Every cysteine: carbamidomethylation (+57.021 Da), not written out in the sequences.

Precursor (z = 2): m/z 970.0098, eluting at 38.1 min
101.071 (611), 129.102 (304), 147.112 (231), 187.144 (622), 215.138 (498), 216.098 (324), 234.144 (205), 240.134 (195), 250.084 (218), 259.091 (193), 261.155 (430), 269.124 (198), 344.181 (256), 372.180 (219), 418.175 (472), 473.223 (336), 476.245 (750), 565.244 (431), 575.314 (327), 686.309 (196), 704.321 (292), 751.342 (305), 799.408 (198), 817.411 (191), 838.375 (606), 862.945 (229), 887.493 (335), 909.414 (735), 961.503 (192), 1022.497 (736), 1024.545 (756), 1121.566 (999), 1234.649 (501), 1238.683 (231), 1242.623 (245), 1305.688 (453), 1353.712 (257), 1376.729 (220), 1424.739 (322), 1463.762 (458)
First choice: TLEELDTIHAQIVSQNK (prob. 0.99)
Modified residues: none | Monoisotopic mass: 1938.0058 Da | Error: -0.4 ppm
Fragment matches: y1 at 147.112, y2 at 261.155, y4 at 476.245, y5 at 575.314, y8 at 887.493, y9 at 1024.545, y11 at 1238.683, y12 at 1353.712, y15(2+) at 862.945, b2 at 215.138, b3 at 344.181, b4 at 473.223, b13 at 1463.762, y1-H2O at 129.102, a2 at 187.144, parent-NH3(2+) at 961.503, immonium Q at 101.071
Apparently also in the isolation window: ASQSTSAAIVLASSVSDESK (2+, m/z 969.49): y2 at 234.144, y5 at 565.244, b8 at 704.321, y7 at 751.342, y8 at 838.375, y9 at 909.414, y10 at 1022.497, y11 at 1121.566, y12 at 1234.649, y13 at 1305.688, y14 at 1376.729

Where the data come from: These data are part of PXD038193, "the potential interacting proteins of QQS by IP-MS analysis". The biological material was derived from Arabidopsis thaliana. Sample details: material: anthers; time: flower stage 12-15; genotype: wild type; extract: anti-FLAG immunoprecipitation. Proteolysis: trypsin. Setup: LTQ, HCD.